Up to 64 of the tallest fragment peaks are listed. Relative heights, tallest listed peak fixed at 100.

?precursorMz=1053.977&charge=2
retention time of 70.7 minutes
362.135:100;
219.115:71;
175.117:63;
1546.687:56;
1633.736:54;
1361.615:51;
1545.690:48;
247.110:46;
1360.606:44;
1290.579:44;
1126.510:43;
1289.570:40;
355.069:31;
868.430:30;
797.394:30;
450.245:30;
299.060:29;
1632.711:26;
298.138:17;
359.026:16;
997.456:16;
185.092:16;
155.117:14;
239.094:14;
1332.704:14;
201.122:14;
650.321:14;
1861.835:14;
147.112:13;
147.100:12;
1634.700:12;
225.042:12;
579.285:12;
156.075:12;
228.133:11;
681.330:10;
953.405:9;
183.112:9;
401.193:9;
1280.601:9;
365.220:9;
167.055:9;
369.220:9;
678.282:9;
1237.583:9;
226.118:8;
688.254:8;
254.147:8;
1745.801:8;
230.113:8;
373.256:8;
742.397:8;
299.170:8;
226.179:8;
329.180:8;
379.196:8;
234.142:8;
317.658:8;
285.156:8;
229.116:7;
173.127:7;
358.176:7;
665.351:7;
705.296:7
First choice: M(ox)VDLSGQAYEEAFAEFQR, probability 0.99
Modifications: oxidation on M1; Molecular formula: C92H135N23O32S; Calculated mass: 2105.9364 Da; Intensity explained: 62%; Precursor neutral mass: 2105.939 Da; Order taken from the database: M1-V2, G6-Q7, F16-Q17
Labelled peaks:
173.127 → internal-LS-28
175.117 → y1
183.112 → b2-64
201.122 → internal-LS
219.115 → a2
229.116 → internal-DL
247.110 → b2
298.138 → b3-64
362.135 → b3
450.245 → y3
579.285 → y4
650.321 → y5
797.394 → y6
868.430 → y7
1126.510 → y9
1289.570 → y10
1290.579 → y10 iso1
1360.606 → y11
1361.615 → y11 iso1
1545.690 → y13
1546.687 → y13 iso1
1632.711 → y14
1745.801 → y15

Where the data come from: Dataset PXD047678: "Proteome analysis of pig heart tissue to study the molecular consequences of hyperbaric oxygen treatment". The sample derives from Sus scrofa domesticus. The study asks whether oxygen availability controls OXPHOS enzyme assembly and activity in subsarcolemmal and interfibrillar cardiac mitochondria. Piglets were ventilated under normobaric (control) or hyperbaric hyperoxic (HBO) conditions for 240 min. This dataset is a full tissue proteome of heart tissue, split into a Triton-insoluble myofilament pellet and a soluble supernatant, used to check for general tissue remodeling. Recorded for this sample: material: heart tissue (left ventricle); treatment: control (normobaric ventilation); extract: Triton X-100 insoluble pellet (myofilaments). The peptides result from digestion with trypsin. Note that the data were acquired on Q Exactive with HCD fragmentation.